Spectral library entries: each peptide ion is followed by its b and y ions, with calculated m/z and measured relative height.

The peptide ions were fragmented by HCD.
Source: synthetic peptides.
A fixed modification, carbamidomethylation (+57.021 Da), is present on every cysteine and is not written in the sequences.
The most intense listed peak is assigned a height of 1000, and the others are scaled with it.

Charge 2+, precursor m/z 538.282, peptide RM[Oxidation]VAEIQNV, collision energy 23
118.0863 [44] "y1+"
232.1292 [568] "y2+"
302.1496 [29] "b5++"
304.1438 [33] "b2+"
358.6916 [139] "b6++"
360.1878 [95] "y3+"
403.2122 [62] "b3+"
422.7209 [170] "b7++"
473.2718 [45] "y4+"
474.2493 [84] "b4+"
479.7424 [238] "b8++"
603.2919 [463] "b5+"
716.3760 [546] "b6+"
844.4346 [1000] "b7+"
958.4775 [96] "b8+"

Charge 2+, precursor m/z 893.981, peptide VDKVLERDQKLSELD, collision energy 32
247.1288 [370] "y2+"
343.1976 [196] "b3+"
442.2660 [367] "b4+"
606.3408 [382] "b10++"
662.8828 [1000] "b11++"
706.3988 [522] "b12++"
770.9201 [978] "b13++"
786.9332 [813] "y13++"
827.4622 [702] "b14++"
955.5208 [574] "b8+"
1083.5793 [295] "b9+"
1211.6743 [544] "b10+"
1324.7583 [291] "b11+"
1345.6958 [421] "y11+"

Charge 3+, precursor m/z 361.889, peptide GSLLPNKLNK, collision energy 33
145.0608 [230] "b2+"
147.1128 [389] "y1+"
258.1448 [51] "b3+"
261.1557 [287] "y2+"
357.2189 [1000] "y6++"
374.2398 [291] "y3+"
413.7609 [144] "y7++"
502.3347 [216] "y4+"
616.3777 [499] "y5+"
713.4304 [737] "y6+"

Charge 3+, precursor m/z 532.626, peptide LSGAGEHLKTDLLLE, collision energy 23
148.0604 [650] "y1+"
201.1234 [313] "b2+"
258.1448 [14] "b3+"
261.1445 [445] "y2+"
326.6561 [9] "b7++"
329.1819 [20] "b4+"
374.2286 [16] "y3+"
386.2034 [3] "b5+"
447.2456 [2] "b9++"
487.3126 [5] "y4+"
497.7694 [4] "b10++"
515.2460 [6] "b6+"
541.3162 [9] "y9++"
555.2829 [38] "b11++"
602.3396 [4] "y5+"
611.8250 [260] "b12++"
634.3483 [28] "y11++"
652.3049 [18] "b7+"
668.3670 [1000] "b13++"
669.8668 [27] "y12++"
698.3776 [658] "y13++"
703.3873 [4] "y6+"
724.9090 [417] "b14++"
741.8936 [664] "y14++"
765.3890 [17] "b8+"
831.4822 [8] "y7+"
893.4839 [11] "b9+"
944.5663 [6] "y8+"
1081.6252 [2] "y9+"
1109.5586 [13] "b11+"
1222.6426 [24] "b12+"
1335.7267 [8] "b13+"

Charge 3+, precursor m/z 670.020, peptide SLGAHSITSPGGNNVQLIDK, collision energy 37
147.1128 [418] "y1+"
201.1234 [233] "b2+"
258.1448 [140] "b3+"
262.1397 [1000] "y2+"
375.2238 [447] "y3+"
466.2408 [511] "b5+"
488.3079 [449] "y4+"
553.2729 [507] "b6+"
577.8118 [271] "y11++"
590.2913 [39] "b13++"
616.3665 [379] "y5+"
621.3279 [29] "y12++"
647.3127 [74] "b14++"
666.3569 [327] "b7+"
696.8469 [28] "b15++"
715.4349 [241] "y6+"
767.4046 [210] "b8+"
829.4778 [177] "y7+"
854.4366 [299] "b9+"
943.5208 [77] "y8+"
1000.5422 [105] "y9+"
1008.5109 [50] "b11+"
1057.5636 [244] "y10+"
1065.5323 [52] "b12+"
1154.6165 [95] "y11+"
1179.5753 [36] "b13+"

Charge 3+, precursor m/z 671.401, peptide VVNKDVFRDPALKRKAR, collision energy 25
175.1190 [19] "y1+"
199.1441 [8] "b2+"
313.1870 [4] "b3+"
374.2510 [6] "y3+"
470.3141 [1000] "y8++"
527.8276 [3] "y9++"
537.2905 [5] "b9++"
556.3090 [13] "b5+"
677.8775 [4] "b12++"
728.9466 [29] "y12++"
786.4601 [10] "y13++"
819.9756 [3] "b14++"
850.5076 [3] "y14++"
907.5290 [12] "y15++"
919.5416 [12] "b16++"
939.6210 [3] "y8+"
1073.5739 [260] "b9+"